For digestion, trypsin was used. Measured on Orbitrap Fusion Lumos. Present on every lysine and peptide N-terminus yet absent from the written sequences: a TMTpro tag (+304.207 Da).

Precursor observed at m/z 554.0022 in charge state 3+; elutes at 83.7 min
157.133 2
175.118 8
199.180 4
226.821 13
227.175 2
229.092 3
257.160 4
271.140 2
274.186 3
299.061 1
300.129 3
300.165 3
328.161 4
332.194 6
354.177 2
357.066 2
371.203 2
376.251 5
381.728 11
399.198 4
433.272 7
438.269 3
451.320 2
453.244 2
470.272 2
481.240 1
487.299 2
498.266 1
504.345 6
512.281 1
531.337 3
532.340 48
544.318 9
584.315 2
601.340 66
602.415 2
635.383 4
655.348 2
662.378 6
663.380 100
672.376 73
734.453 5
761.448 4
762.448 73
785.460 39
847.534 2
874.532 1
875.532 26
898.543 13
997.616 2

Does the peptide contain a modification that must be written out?
The answer is no.

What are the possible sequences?
- AGVMVLIAGGNVVR [confident]

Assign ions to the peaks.
y1 175.118
int(LI-CO) 199.180
int(LI) 227.175
int(GGN) 229.092
y2-NH3 257.160
int(GNV) 271.140
y2 274.186
int(AGGN) 300.129
int(GGNV) 328.161
b1 376.251
b2 433.272
y4-NH3 470.272
y4 487.299
a3 504.345
b3 532.340
y5 544.318
y6-NH3 584.315
y6 601.340
a4 635.383
y7-NH3 655.348
b4 663.380
y7 672.376
a5 734.453
b5 762.448
y8 785.460
a6 847.534
b6 875.532
y9 898.543
y10 997.616